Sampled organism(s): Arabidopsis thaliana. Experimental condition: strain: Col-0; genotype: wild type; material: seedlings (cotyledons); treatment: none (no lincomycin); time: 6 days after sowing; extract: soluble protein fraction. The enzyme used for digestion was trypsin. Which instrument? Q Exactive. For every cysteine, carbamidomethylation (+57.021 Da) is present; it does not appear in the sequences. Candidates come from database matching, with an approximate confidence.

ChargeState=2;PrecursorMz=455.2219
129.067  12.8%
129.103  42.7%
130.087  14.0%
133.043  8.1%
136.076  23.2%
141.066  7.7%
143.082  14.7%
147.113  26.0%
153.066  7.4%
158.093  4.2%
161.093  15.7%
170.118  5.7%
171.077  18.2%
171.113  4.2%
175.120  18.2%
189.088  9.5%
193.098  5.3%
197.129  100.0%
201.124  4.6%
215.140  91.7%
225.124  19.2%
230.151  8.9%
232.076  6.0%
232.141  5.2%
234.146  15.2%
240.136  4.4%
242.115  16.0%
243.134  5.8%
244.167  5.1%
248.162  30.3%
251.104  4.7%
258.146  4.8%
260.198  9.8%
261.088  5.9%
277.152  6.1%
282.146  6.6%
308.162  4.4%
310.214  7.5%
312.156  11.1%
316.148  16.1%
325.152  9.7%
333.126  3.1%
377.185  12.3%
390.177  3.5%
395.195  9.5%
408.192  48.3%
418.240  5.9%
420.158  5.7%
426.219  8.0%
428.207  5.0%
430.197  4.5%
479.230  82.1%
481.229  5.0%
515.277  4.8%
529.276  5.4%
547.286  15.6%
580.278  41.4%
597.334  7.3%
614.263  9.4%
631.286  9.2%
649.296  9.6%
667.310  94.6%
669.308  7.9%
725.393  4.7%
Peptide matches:
1) ELSTACTK (confidence 99%)
Modifications: only the fixed ones
Theoretical neutral mass: 908.4273 Da
Precursor error: +2.1 ppm
Intensity explained: 58%
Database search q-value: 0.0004
Neutral mass: 908.429 Da
Residues whose order the peaks leave open: E1-L2
Assigned peaks:
- 129.103: y1-H2O
- 130.087: y1-NH3
- 133.043: imm(C(cam))
- 147.113: y1
- 161.093: int(ST-CO)
- 171.077: int(ST-H2O)
- 189.088: int(ST)
- 201.124: int(LS)
- 215.140: a2
- 225.124: b2-H2O
- 230.151: y2-H2O
- 232.076: int(AC)
- 243.134: b2
- 248.162: y2
- 312.156: b3-H2O
- 325.152: y6-H2O++
- 333.126: int(TAC)
- 408.192: y3
- 420.158: int(STAC)
- 479.230: y4
- 580.278: y5
- 649.296: y6-H2O
- 667.310: y6